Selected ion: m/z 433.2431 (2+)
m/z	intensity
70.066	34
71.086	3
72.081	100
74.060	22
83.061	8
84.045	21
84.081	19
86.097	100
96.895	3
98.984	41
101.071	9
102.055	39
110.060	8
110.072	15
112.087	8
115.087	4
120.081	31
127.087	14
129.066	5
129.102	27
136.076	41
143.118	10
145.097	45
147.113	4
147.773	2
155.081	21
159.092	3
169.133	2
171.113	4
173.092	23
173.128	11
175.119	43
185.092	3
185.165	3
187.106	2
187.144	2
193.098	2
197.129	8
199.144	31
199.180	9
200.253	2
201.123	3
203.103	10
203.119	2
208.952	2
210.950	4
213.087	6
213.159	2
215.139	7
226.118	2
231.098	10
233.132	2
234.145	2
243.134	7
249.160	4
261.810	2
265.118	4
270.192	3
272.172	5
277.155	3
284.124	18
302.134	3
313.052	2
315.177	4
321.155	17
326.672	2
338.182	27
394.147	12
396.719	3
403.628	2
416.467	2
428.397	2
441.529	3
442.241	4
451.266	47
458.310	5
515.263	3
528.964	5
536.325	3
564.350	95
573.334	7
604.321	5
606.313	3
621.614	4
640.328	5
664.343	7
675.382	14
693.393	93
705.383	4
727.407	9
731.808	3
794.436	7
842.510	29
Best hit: ATELLYR
Estimated probability: 0.99
Molecular formula: C39H64N10O12
Calculated monoisotopic mass: 864.4705 Da
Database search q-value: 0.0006
Measured neutral mass: 864.472 Da
Order taken from the database: none
Ion assignments: [(74.06, "Imm-T"), (84.05, "Imm-E-H2O"), (86.10, "Imm-L/I"), (102.06, "Imm-E"), (112.09, "Imm-R-NH3"), (136.08, "Imm-Y"), (145.10, "a2"), (155.08, "b2-H2O"), (173.09, "b2"), (175.12, "y1"), (203.10, "TE-CO internal"), (213.09, "TE-H2O internal"), (215.14, "EL-CO internal"), (231.10, "TE internal"), (243.13, "EL internal"), (249.16, "LY-CO internal"), (277.16, "LY internal"), (284.12, "b3-H2O"), (302.13, "b3"), (321.16, "y2-NH3"), (338.18, "y2"), (451.27, "y3"), (564.35, "y4"), (675.38, "y5-H2O"), (693.39, "y5"), (794.44, "y6")]

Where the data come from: Sample: Schistosoma mansoni. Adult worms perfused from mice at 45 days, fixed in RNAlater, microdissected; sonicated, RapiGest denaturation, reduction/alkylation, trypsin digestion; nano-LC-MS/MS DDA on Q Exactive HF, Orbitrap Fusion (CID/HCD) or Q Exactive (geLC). Protease for the digest: trypsin.